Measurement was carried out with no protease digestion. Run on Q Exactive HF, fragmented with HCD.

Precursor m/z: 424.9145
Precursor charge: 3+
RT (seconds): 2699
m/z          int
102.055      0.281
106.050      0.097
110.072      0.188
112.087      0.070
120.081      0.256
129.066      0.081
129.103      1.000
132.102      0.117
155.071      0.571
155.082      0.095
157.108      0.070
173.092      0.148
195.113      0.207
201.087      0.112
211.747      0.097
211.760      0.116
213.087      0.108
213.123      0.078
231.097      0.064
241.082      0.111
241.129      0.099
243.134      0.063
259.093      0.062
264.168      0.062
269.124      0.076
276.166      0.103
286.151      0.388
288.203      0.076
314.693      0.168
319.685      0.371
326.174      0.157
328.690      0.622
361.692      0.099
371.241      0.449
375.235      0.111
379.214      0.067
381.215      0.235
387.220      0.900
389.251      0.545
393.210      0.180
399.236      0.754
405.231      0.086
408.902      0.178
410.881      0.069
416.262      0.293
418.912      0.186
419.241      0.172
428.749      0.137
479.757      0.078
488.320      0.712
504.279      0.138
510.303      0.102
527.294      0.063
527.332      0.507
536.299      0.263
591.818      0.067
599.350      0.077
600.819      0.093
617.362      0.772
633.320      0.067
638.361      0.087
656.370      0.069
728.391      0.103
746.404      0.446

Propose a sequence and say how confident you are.
RELKEEVTRL
Posterior probability: 99%
Close rivals: -

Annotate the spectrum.
102.055	Imm-E
112.087	Imm-R-17
132.102	y1
231.097	int EE-28
241.082	int EE-18
243.134	int EL
259.093	int EE
264.168	b4^2
269.124	b2-17
286.151	b2
288.203	y2
319.685	b5-18^2
328.690	b5^2
371.241	a3
389.251	y3
393.210	b6^2
399.236	b3
418.912	prec-18^3
419.241	prec-17^3
428.749	y7-18^2
488.320	y4
510.303	b4-17
527.332	b4
599.350	y5-18
617.362	y5
638.361	b5-18
656.370	b5
728.391	y6-18
746.404	y6

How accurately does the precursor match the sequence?
Error in ppm: +1.5 (calculated m/z 424.9139).

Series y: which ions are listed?
y1, y2, y3, y4, y5 and y6.